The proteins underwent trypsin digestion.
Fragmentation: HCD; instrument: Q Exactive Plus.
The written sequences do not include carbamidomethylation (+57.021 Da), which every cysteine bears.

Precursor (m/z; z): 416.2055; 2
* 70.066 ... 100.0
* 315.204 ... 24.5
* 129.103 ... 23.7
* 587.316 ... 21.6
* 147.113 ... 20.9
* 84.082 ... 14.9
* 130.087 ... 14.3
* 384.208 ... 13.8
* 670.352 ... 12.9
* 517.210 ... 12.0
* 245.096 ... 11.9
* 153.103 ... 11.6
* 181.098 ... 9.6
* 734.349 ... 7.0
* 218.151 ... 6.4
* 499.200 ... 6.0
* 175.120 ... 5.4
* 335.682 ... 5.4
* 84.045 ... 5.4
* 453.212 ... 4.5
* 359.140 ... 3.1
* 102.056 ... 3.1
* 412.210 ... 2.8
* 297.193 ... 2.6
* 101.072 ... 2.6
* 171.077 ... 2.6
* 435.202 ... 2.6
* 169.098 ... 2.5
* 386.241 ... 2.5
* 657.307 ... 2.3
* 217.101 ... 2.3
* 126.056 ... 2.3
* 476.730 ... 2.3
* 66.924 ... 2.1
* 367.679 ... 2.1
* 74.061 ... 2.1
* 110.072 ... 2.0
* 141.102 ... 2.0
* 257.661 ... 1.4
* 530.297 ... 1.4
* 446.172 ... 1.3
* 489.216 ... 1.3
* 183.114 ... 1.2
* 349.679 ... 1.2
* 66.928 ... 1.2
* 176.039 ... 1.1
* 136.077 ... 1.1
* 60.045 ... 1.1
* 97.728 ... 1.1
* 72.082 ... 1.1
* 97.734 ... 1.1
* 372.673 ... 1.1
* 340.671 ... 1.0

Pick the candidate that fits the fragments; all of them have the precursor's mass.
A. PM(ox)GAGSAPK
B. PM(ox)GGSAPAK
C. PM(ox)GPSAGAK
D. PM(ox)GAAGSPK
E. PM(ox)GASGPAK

Option B: PM(ox)GGSAPAK. The matched b and y ions number 8 for A, 12 for B, 7 for C, 6 for D and 9 for E.

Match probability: 99%
Explained peaks:
mz,ion
70.066,imm. P
315.204,y3+
129.103,y1-H2O+
587.316,y7+
147.113,y1+
84.082,imm. K-NH3
130.087,y1-NH3+
384.208,precursor-CH4SO++
670.352,y8-CH4SO+
517.210,b6+
245.096,b2+
181.098,b2-CH4SO+
734.349,y8+
218.151,y2+
499.200,b6-H2O+
335.682,y8-CH4SO++
453.212,b6-CH4SO+
359.140,b4+
297.193,y3-H2O+
169.098,AP internal
386.241,y4+
217.101,a2+
367.679,y8++
141.102,AP-CO internal
530.297,y6+
446.172,b5+
489.216,a6+
60.045,imm. S